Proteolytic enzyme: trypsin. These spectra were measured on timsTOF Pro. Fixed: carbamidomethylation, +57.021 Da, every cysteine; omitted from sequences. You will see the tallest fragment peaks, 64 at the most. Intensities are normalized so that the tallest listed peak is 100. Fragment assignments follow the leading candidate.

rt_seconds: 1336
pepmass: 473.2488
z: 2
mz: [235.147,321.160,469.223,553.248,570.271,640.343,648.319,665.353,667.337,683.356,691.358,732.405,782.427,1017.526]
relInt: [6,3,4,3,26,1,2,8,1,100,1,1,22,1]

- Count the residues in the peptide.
  Length: 7 residues.

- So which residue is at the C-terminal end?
  The residue is arginine (R).

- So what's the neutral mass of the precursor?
  944.483 Da; that is (m/z − 1.00728) times 2.

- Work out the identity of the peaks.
  469.22	y3
570.27	y4
683.36	y5
782.43	y6
321.16	y2-NH3
553.25	y4-NH3
665.35	y5-H2O
235.15	a2

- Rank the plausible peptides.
  YVLTMYR [almost certain, 99%]

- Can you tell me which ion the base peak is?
  mz=683.356; ion=y5; description=the last 5 residues (LTMYR), charge 1+